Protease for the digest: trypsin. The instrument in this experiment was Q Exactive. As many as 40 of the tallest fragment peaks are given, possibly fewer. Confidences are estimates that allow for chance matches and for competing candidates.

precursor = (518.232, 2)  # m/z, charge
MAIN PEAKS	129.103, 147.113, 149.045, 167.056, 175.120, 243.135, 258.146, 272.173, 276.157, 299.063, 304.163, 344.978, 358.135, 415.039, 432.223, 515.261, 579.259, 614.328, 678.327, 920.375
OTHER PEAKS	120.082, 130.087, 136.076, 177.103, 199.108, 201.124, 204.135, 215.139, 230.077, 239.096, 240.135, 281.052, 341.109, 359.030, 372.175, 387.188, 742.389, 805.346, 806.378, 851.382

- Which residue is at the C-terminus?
  Arginine, symbol R.

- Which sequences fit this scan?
  1) DNQVM(+15.99)QER (99%)

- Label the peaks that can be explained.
  y1+ 175.120
b2+ 230.077
y2+ 304.163
b3-NH3+ 341.109
b3+ 358.135
y3+ 432.223
y4-CH4SO+ 515.261
y4+ 579.259
y5-CH4SO+ 614.328
y5+ 678.327
y6-CH4SO+ 742.389
y6+ 806.378

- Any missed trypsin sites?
  Zero missed sites.

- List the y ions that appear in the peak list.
  y1, y2, y3, y4, y5 and y6.

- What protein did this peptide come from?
  Putative elongation factor TypA-like SVR3, chloroplastic (SVR3, F4K410), residues 111 to 118; it is shared, with other genes numbering 2.

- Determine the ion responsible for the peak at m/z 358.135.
  mz=358.135; ion=b3+; description=the first 3 residues (DNQ), charge 1+